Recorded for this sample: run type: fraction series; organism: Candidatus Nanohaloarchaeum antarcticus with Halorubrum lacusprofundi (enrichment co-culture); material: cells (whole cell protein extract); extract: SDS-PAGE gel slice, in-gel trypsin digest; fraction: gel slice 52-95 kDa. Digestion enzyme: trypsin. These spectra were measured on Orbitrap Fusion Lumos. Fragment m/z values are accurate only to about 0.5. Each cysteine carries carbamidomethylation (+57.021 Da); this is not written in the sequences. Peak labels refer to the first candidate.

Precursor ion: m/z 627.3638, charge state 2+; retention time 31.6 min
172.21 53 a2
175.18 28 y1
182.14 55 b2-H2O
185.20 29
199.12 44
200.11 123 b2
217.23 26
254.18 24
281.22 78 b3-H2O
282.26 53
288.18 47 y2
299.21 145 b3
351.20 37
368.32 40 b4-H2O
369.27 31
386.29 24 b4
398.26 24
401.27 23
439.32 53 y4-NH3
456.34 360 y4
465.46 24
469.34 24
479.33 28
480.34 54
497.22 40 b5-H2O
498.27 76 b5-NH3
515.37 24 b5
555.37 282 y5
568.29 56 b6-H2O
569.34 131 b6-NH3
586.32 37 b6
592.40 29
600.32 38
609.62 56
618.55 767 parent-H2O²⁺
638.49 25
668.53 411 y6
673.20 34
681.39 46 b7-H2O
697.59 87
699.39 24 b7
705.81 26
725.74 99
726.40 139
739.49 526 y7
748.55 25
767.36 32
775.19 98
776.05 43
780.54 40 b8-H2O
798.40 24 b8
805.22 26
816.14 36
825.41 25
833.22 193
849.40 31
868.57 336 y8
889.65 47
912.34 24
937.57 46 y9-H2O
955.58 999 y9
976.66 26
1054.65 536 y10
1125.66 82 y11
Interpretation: QAVSEAIVPAIR
Confidence: high
Mods: none; Theoretical neutral mass: 1252.7139 Da; Explained intensity: 78%; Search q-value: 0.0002; Neutral mass: 1252.713 Da; Order not fixed by the main ion series: P9-A10